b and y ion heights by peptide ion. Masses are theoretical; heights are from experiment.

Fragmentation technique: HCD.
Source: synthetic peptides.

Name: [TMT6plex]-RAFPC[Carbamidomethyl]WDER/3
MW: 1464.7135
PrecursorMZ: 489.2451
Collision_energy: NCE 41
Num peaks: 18
175.119 539 y1
193.639 210 b1^2
229.158 60 b2^2
302.692 70 b3^2
304.162 999 y2
351.218 70 b4^2
386.271 60 b1
419.188 100 y3
431.234 130 b5^2
457.308 50 b2
581.787 170 b7^2
604.377 60 b3
605.268 140 y4
765.298 230 y5
861.460 60 b5
862.351 190 y6
1009.420 40 y7
1080.457 30 y8

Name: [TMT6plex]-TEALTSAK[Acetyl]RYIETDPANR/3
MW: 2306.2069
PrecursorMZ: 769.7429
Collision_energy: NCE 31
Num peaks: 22
175.119 60 y1
289.162 10 y2
331.218 30 b1
457.252 869 y4
460.260 30 b2
531.298 20 b3
615.356 50 b9^2
644.382 40 b4
673.326 20 y6
696.888 20 b10^2
745.429 20 b5
753.430 10 b11^2
802.369 20 y7
817.951 50 b12^2
832.424 30 y14^2
868.475 20 b13^2
903.498 20 b7
915.453 20 y8
925.989 999 b14^2
1010.033 20 b16^2
1067.055 20 b17^2
1078.516 20 y9

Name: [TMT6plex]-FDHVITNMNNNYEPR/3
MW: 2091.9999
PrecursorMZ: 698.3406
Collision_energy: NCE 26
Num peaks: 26
175.119 70 y1
272.172 460 y2
315.166 649 b3^2
364.700 999 b4^2
401.214 120 y3
421.242 350 b5^2
471.766 220 b6^2
492.266 100 b2
528.787 340 b7^2
564.278 90 y4
576.249 50 y9^2
594.308 220 b8^2
626.772 30 y10^2
629.324 659 b3
651.329 110 b9^2
678.321 150 y5
708.351 70 b10^2
728.393 310 b4
792.363 130 y6
841.477 140 b5
906.406 280 y7
911.425 50 b13^2
1037.447 140 y8
1151.490 110 y9
1252.537 160 y10
1365.622 40 y11

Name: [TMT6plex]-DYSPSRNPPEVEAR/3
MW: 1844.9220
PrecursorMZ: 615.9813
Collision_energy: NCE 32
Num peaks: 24
175.119 180 y1
246.156 789 y2
345.197 140 b1
350.685 30 y6^2
399.211 140 y7^2
468.243 300 b6^2
474.267 110 y4
508.260 40 b2
525.264 370 b7^2
573.791 30 b8^2
595.292 170 b3
603.310 20 y5
626.326 40 y11^2
669.842 30 y12^2
686.838 350 b10^2
700.362 130 y6
736.373 180 b11^2
751.373 260 y13^2
779.377 60 b5
797.415 380 y7
800.894 999 b12^2
836.412 130 b13^2
911.458 120 y8
1049.521 20 b7

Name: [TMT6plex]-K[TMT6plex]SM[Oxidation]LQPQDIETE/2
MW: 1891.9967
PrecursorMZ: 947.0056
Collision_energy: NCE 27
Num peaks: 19
148.060 20 y1
249.108 70 y2
378.151 10 y3
580.349 20 b6^2
587.428 60 b1
644.378 150 b7^2
674.460 20 b2
701.892 999 b8^2
758.434 470 b9^2
821.496 30 b3
822.955 699 b10^2
831.373 370 y7
873.479 260 b11^2
934.580 70 b4
959.432 20 y8
1062.638 390 b5
1287.750 20 b7
1402.776 20 b8
1515.860 10 b9

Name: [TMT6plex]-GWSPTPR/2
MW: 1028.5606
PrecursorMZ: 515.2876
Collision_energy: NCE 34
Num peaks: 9
175.119 368 y1
272.172 207 y2
287.192 149 b1
470.272 80 y4
473.271 207 b2
557.304 161 y5
560.303 700 b3
743.383 80 y6
758.403 999 b5

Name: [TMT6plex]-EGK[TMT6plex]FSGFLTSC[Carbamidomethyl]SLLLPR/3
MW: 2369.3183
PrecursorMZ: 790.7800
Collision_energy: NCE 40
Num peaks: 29
175.119 669 y1
272.172 839 y2
359.213 410 b1
385.256 290 y3
387.250 160 b3^2
416.234 150 b2
460.784 140 b4^2
498.340 190 y4
504.300 290 b5^2
532.811 639 b6^2
606.345 999 b7^2
611.424 150 y5
662.887 739 b8^2
698.456 200 y6
713.411 370 b9^2
756.927 170 b10^2
836.942 160 b11^2
858.487 150 y7
880.458 300 b12^2
937.000 70 b13^2
945.519 270 y8
1006.564 70 y16^2
1046.566 290 y9
1098.611 50 b16^2
1159.650 100 y10
1211.682 70 b7
1363.740 110 y12
1450.772 80 y13
1597.841 40 y14

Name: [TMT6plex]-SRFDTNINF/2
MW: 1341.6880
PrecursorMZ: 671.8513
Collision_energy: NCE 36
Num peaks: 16
166.086 110 y1
280.129 140 y2
317.202 20 b1
368.203 709 b4^2
393.213 10 y3
418.727 90 b5^2
473.303 30 b2
475.748 999 b6^2
532.290 320 b7^2
589.312 729 b8^2
620.372 20 b3
735.399 190 b4
836.446 60 b5
950.489 709 b6
1063.573 120 b7
1177.616 70 b8

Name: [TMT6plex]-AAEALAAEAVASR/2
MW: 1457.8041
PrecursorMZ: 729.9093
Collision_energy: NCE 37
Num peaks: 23
175.119 834 y1
262.151 144 y2
301.207 978 b1
333.188 206 y3
372.244 577 b2
432.257 124 y4
501.287 999 b3
503.294 947 y5
572.324 999 b4
632.336 134 y6
685.408 999 b5
703.373 278 y7
756.445 917 b6
774.410 515 y8
827.482 556 b7
887.495 340 y9
956.525 515 b8
958.532 639 y10
1027.562 453 b9
1087.574 350 y11
1126.631 134 b10
1158.611 597 y12
1197.668 62 b11

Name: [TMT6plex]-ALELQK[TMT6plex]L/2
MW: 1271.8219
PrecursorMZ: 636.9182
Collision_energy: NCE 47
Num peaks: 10
301.207 919 b1
414.291 460 b2
489.360 250 y2
543.334 999 b3
617.418 180 y3
656.418 260 b4
730.502 100 y4
784.477 180 b5
859.545 80 y5
972.629 40 y6

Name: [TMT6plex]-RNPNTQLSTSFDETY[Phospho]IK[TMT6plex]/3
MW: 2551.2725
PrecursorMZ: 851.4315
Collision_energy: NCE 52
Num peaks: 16
193.639 110 b1^2
250.661 150 b2^2
356.209 230 b4^2
376.276 999 y1
386.271 360 b1
406.732 170 b5^2
470.762 390 b6^2
489.360 330 y2
500.314 150 b2
527.304 80 b7^2
570.820 70 b8^2
597.367 60 b3
711.410 80 b4
732.389 70 y3
812.458 140 b5
940.516 80 b6

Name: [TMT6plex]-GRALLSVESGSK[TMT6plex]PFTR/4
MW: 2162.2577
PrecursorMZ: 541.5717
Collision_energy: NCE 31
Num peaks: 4
548.666 999 b12^3
554.819 500 y8^2
619.341 500 y9^2
712.391 500 y11^2